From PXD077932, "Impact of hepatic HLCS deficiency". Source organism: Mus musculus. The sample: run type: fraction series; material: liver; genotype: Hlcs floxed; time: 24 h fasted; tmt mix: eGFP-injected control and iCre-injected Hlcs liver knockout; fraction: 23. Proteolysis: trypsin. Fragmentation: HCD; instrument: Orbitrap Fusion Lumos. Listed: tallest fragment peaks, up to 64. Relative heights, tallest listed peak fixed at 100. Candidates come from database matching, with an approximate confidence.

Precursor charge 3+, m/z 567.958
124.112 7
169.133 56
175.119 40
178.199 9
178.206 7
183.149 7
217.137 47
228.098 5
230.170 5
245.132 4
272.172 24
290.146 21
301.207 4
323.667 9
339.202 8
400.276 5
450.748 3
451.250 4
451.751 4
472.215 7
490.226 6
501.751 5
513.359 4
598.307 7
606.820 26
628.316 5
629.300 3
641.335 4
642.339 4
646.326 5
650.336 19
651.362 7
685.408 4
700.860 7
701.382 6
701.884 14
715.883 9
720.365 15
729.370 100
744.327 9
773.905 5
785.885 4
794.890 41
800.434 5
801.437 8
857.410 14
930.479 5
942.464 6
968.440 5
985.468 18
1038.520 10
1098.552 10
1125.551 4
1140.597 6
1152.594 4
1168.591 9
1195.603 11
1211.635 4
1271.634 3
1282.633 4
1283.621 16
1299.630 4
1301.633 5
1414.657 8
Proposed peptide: IMGTSPLQIDRAEDR (99%)
Modified residues: none; Molecular formula: C70H120N22O25S; Calculated mass: 1700.8516 Da; Intensity explained: 62%; Backbone bonds with an ion: 10 of 14; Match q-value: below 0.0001; Protein match: Carbamoyl-phosphate synthase [ammonia], mitochondrial (Cps1, Q8C196); Protein positions: 1075-1089; Species: Mus musculus; Observed mass: 1700.852 Da
Peak labels: 175.119 [y1+], 290.146 [y2+], 646.326 [y5+], 323.667 [y5++], 501.751 [y8++], 650.336 [y11++], 700.860 [y12++], 729.370 [y13++], 794.890 [y14++], 245.132 [b2+], 606.820 [b11++], 642.339 [b12++], 472.215 [y4-H2O+], 628.316 [y5-H2O+], 629.300 [y5-NH3+], 744.327 [y6-NH3+], 857.410 [y7-NH3+], 985.468 [y8-NH3+], 1098.552 [y9-NH3+], 1282.633 [y11-NH3+], 641.335 [y11-H2O++], 720.365 [y13-H2O++], 785.885 [y14-H2O++], 1038.520 [b10-H2O+], 1195.603 [b11-NH3+], 598.307 [b11-NH3++], 217.137 [a2+], 339.202 [internal PLQ]